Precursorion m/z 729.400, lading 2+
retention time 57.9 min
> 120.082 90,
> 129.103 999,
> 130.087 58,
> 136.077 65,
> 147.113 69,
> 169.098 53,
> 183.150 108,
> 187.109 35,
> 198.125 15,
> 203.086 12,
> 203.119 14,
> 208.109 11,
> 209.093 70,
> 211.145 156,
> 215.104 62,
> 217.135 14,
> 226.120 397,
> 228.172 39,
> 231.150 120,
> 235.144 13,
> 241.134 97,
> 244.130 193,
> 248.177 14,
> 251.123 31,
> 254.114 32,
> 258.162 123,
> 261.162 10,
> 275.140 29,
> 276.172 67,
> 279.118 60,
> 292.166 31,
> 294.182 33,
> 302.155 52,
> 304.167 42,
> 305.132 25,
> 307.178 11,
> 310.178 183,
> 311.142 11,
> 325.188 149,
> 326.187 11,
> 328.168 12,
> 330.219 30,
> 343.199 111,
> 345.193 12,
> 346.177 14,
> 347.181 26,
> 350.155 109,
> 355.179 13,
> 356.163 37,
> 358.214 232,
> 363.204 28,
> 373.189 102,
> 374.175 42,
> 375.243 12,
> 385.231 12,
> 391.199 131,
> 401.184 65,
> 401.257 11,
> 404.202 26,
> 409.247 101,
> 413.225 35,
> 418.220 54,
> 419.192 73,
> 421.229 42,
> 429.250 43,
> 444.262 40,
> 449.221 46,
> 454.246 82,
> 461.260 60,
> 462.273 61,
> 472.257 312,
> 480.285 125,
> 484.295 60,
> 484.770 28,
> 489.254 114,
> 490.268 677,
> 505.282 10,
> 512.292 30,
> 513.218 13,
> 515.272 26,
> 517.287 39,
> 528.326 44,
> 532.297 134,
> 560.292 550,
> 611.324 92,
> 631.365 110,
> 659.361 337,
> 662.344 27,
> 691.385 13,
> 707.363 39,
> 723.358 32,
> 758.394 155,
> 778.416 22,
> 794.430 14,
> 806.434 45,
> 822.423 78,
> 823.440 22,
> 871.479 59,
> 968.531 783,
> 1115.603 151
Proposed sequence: VDKFPLFMAVYK (99%)
Calculated monoisotopic mass: 1456.7788 Da
Explained intensity: 64%
Source protein: Glycerol-3-phosphate dehydrogenase [NAD(+)], cytoplasmic (GPD1, P21695)
Precursor neutral mass: 1456.785 Da
Residues whose order the peaks leave open: V1-D2
Annotated peaks: immonium F 120.08, y1-H2O+ 129.10, y1-NH3+ 130.09, immonium Y 136.08, y1+ 147.11, a2+ 187.11, b2+ 215.10, y2-H2O+ 292.17, internal MAV 302.16, y2+ 310.18, b3-H2O+ 325.19, b3+ 343.20, internal FMA 350.16, internal FPL 358.21, internal DKF 391.20, y3+ 409.25, internal FMAV 449.22, y4-H2O+ 462.27, b4-H2O+ 472.26, y4+ 480.29, y8++ 484.77, internal PLFM 489.25, b4+ 490.27, internal FPLF 505.28, internal PLFMA 560.29, y5+ 611.32, internal PLFMAV 659.36, y6+ 758.39, y7+ 871.48, y8+ 968.53, y9+ 1115.60

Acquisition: The sample was prepared from Homo sapiens. Peptide fragmentation: HCD.